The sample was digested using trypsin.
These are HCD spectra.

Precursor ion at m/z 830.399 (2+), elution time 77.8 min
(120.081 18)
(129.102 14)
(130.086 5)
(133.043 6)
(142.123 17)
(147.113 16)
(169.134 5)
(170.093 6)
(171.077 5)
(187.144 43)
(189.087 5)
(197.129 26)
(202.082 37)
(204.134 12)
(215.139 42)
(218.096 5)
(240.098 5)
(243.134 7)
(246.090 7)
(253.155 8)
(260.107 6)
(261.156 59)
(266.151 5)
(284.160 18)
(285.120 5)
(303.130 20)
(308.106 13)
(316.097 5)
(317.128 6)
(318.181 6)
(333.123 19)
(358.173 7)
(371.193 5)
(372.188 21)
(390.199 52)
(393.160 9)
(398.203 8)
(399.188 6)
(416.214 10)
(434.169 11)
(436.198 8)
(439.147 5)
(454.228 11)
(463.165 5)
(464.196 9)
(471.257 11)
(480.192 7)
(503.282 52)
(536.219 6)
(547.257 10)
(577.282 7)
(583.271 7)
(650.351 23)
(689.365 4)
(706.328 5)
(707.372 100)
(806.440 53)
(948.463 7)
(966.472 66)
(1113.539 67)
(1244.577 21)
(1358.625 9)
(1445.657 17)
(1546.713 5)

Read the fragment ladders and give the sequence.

Given a precursor m/z of 830.399 and a charge of 2+, the neutral mass equals 1658.783 Da.

y series, reading in from the C-terminus, initial value water plus a proton (19.018):
y1 147.113: +128.095 = K
y2 204.134: +57.021 = G
y3 261.156: +57.022 = G
y4 390.199: +129.043 = E
y5 503.282: +113.083 = L/I
y6 650.351: +147.069 = F
y7 707.372: +57.021 = G
y8 806.440: +99.068 = V
y9 966.472: +160.032 = C(+57.02)
y10 1113.539: +147.067 = F
y11 1244.577: +131.038 = M
y12 1358.625: +114.048 = N
y13 1445.657: +87.032 = S
y14 1546.713: +101.056 = T
MH+ minus the last y ion: 113.08 = L/I

b series, read from the N-terminus, starting from a proton (1.007):
b2 215.139: +214.132 = a gap that fits L/I + T (order open)
b4 416.214: +201.075 = a gap that fits N + S (order open)
b5 547.257: +131.043 = M

matched_peptide = ITSNMFC(cam)VGFLEGGK; calculated_mass = 1658.780 Da. The mass differences alone cannot distinguish L from I.

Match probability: 0.99
Marked peaks: 147.113 y1 | 204.134 y2 | 261.156 y3 | 390.199 y4 | 503.282 y5 | 650.351 y6 | 707.372 y7 | 806.440 y8 | 966.472 y9 | 1113.539 y10 | 1244.577 y11 | 1358.625 y12 | 1445.657 y13 | 1546.713 y14 | 215.139 b2 | 416.214 b4 | 547.257 b5 | 129.102 y1-18 | 130.086 y1-17 | 372.188 y4-18 | 689.365 y7-18 | 948.463 y9-18 | 197.129 b2-18 | 284.160 b3-18 | 398.203 b4-18 | 399.188 b4-17 | 187.144 a2 | 171.077 TS-18 internal | 189.087 TS internal | 202.082 SN internal | 218.096 NM-28 internal | 243.134 LE internal | 246.090 NM internal | 260.107 C(cam)V internal | 285.120 TSN-18 internal | 303.130 TSN internal | 308.106 FC(cam) internal | 317.128 C(cam)VG internal | 318.181 GFL internal | 333.123 SNM internal | 393.160 NMF internal | 434.169 TSNM internal | 439.147 MFC(cam) internal | 464.196 FC(cam)VG internal | 480.192 SNMF internal | 120.081 imm(F) | 133.043 imm(C(cam))